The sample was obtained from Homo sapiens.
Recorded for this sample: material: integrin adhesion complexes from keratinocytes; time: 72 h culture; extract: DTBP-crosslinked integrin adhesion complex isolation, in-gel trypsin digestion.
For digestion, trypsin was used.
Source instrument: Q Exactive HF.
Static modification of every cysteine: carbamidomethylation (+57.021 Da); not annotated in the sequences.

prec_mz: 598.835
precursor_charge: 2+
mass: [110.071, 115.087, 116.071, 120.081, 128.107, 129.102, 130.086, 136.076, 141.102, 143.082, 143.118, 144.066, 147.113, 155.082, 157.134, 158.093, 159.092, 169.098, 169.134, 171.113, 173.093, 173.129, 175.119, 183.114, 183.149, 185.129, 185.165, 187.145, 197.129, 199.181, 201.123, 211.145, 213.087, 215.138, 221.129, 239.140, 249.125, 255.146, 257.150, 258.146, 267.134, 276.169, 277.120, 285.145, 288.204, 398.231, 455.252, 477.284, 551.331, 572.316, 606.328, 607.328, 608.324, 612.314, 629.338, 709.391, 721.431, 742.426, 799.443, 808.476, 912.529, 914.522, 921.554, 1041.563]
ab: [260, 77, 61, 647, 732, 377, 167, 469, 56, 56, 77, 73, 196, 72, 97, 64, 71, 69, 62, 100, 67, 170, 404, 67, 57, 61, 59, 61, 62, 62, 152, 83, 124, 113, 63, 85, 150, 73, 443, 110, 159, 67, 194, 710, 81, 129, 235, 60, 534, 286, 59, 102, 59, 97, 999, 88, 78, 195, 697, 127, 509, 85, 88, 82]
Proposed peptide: (ac)-LELGIGPGAATR
ID confidence: strong, 85%
Close rivals: none in contention
Calculated mass: 1195.6561 Da
Backbone bonds with an ion: 8 of 11
Source protein: Agrin (AGRN, O00468)
Position in protein: 1530-1541
Organism: Homo sapiens
Residues whose order the peaks leave open: P7-A10
Assigned peaks: 115.087 is AA-28 internal, 128.107 is a1, 143.082 is AA internal, 143.118 is LG-28 internal, 155.082 is GP internal, 158.093 is y1-17, 171.113 is LG internal, 173.093 is AT internal, 175.119 is y1, 257.150 is a2, 267.134 is b2-18, 276.169 is y2, 285.145 is b2, 398.231 is b3, 455.252 is b4, 572.316 is y6, 612.314 is y7-17, 629.338 is y7, 742.426 is y8, 799.443 is y9, 912.529 is y10, 1041.563 is y11